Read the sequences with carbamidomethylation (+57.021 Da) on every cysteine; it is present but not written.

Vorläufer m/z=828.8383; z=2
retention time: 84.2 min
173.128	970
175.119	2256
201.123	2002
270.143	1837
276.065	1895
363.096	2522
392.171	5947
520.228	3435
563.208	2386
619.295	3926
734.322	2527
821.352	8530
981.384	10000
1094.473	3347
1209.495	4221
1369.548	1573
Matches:
#1 LSSCDLCSDVQGCR (confidence 0.99)
Modified residues: only the fixed ones
Cleavages seen: 10 of 13
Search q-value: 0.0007
Order not shown by the fragments: L1-S2, S3-C4, G12-C13
Assigned peaks: 175.12 y1, 392.17 y3, 520.23 y4, 619.30 y5, 734.32 y6, 821.35 y7, 981.38 y8, 1094.47 y9, 1209.50 y10, 201.12 b2, 563.21 b5, 270.14 b3-H2O, 173.13 a2, 276.07 int CD, 363.10 int SCD

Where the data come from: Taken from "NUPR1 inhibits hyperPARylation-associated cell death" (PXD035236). Species of origin: Homo sapiens. The sample: strain: MiaPaCa-2; material: cell lysate immunoprecipitate; genotype: GFP-NUPR1 overexpression; treatment: control (complete DMEM); time: 24 h; extract: anti-GFP immunoprecipitation (GFP-Trap). Digestion: trypsin. Fragmentation was carried out by HCD, with Q Exactive Plus as the instrument.